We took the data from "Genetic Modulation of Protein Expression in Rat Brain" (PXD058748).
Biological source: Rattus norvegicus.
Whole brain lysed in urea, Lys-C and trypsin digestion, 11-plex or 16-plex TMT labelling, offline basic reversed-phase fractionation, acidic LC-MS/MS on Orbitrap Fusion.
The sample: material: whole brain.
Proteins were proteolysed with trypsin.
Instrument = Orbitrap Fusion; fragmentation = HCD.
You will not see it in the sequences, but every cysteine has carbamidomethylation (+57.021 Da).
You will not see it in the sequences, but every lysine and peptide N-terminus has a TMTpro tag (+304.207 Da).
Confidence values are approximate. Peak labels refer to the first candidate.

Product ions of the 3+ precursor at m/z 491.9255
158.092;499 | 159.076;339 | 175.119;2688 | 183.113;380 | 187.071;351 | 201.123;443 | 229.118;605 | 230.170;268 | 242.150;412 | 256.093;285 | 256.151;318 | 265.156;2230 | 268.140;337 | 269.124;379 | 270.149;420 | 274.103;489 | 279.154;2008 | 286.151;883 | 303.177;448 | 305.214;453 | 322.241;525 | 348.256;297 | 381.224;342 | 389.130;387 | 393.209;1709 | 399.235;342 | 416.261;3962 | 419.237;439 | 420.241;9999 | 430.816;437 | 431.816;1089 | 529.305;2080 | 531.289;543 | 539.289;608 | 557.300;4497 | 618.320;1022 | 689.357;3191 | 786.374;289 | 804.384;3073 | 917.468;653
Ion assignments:
| m/z | ion |
|---|---|
| 420.241 | b1 |
| 557.300 | b2 |
| 416.261 | y3 |
| 689.357 | y6 |
| 804.384 | y7 |
| 175.119 | y1 |
| 529.305 | a2 |
| 279.154 | b2(2+) |
| 393.209 | b4(2+) |
| 618.320 | y5 |
| 286.151 | y2-17 |
| 917.468 | y8 |
| 539.289 | b2-18 |
| 229.118 | internal-LD |
| 531.289 | y4 |
| 158.092 | y1-17 |
| 274.103 | internal-DAS |
| 305.214 | whole tag |
| 303.177 | y2 |
| 201.123 | internal-LD-28 |
| 270.149 | b2-18(2+) |
| 242.150 | internal-LQ |
| 389.130 | internal-DASD |
| 187.071 | internal-DA |
| 399.235 | y3-17 |
| 159.076 | internal-AS |
| 786.374 | y7-18 |
| 256.093 | internal-DAS-18 |
Sequences that fit:
- DHLDASDLQR (almost certain, 99%)
Calculated mass: 1472.7544 Da
Explained intensity: 86%
Bond coverage: 9 of 9
Source protein: Phosphoinositide phospholipase C (Plch2, A0A8I6GLE1)
Protein positions: 399-408
Protein's organism: Rattus norvegicus
Observed mass: 1472.755 Da
Residues the ladder does not order: none